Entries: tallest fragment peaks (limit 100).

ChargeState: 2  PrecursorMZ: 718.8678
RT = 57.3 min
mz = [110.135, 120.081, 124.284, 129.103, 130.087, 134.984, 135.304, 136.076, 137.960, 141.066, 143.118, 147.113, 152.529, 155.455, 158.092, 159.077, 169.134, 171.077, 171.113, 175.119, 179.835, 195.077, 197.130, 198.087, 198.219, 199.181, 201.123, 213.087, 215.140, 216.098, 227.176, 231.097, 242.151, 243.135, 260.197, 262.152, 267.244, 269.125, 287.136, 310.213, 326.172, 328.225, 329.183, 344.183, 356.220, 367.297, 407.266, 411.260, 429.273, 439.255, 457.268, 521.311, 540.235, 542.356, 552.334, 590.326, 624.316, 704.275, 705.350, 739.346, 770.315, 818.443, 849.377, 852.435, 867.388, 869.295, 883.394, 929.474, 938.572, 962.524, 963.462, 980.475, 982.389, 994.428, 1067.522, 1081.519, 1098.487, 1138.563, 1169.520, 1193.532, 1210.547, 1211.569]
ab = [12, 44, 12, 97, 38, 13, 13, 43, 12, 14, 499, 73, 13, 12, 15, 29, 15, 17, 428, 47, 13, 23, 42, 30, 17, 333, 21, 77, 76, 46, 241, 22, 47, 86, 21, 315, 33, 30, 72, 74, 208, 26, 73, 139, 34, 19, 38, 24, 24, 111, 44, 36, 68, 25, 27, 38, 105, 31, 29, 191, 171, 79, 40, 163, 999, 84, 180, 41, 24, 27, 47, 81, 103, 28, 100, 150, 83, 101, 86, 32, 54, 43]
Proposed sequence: ILETLPTEYDSR [99%]
Modified residues: none
Theoretical neutral mass: 1435.7195 Da
Neutral mass: 1435.721 Da
Residues the ladder does not order: P6-D10
Explained peaks:
y1 175.12
y2 262.15
y7 867.39
y8 980.48
y9 1081.52
b2 227.18
b3 356.22
b4 457.27
y1-NH3 158.09
y7-H2O 849.38
y10-NH3 1193.53
b4-H2O 439.26
a2 199.18
a3 328.23
a4 429.27
LET-H2O internal 326.17
LET internal 344.18
immonium Y 136.08

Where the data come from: The sample was obtained from Homo sapiens. The fragments were produced by HCD.